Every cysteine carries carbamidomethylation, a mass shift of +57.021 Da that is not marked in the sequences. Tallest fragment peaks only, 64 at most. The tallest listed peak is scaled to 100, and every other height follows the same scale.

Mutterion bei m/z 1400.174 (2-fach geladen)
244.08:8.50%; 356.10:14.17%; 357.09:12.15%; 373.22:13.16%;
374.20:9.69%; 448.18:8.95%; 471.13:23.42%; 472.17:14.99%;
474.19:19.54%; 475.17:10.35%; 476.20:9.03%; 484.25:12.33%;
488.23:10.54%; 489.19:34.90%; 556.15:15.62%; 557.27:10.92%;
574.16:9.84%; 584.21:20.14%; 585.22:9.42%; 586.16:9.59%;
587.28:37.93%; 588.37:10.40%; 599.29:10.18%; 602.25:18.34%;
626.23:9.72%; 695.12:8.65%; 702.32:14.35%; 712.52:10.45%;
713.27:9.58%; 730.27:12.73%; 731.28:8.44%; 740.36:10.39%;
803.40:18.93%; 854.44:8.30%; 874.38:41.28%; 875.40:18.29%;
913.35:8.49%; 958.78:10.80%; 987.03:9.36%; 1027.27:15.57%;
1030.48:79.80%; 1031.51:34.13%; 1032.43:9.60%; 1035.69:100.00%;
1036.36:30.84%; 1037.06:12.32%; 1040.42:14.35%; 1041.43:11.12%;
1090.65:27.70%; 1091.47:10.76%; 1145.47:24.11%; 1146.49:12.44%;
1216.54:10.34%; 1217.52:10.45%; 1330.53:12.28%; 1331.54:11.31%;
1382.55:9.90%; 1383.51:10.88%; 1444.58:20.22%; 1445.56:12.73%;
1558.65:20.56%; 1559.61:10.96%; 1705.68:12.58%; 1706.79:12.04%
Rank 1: SGTQDIQPGPLFNNNADGVATDITSTR(+10.01)
Est. probability: 0.99
PTMs: a heavy SILAC label on R27
Chemical formula: C110[13C]6H185N31[15N]4O45
Backbone bonds with an ion: 17 of 26
Organism: Homo sapiens
Order taken from the database: S1-D5, G9-L11, G18-V19, S25-R27
Peak identities:
b4-H2O+ or y3-NH3+: 356.10
y3+: 373.22
b5-H2O+: 471.13
y4+: 474.19
b5+: 489.19
a6+: 574.16
b6-H2O+: 584.21
y5+: 587.28
y5+ isotope: 588.37
b6+: 602.25
y6+: 702.32
b7-NH3+: 713.27
b7+: 730.27
y7+: 803.40
y8+: 874.38
y8+ isotope: 875.40
y19++: 987.03
y10+: 1030.48
y10+ isotope: 1031.51
y20++: 1035.69
y21-H2O++: 1090.65
y11+: 1145.47
y11+ isotope: 1146.49
y12+: 1216.54
y13+: 1330.53
y13+ isotope: 1331.54
y14+: 1444.58
y14+ isotope: 1445.56
y15+: 1558.65
y15+ isotope: 1559.61
y16+: 1705.68
y16+ isotope: 1706.79

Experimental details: The sample is from Homo sapiens. The mass spectrometer used for acquisition was Orbitrap Fusion. MS2 resolution: low (0.5 m/z tolerance).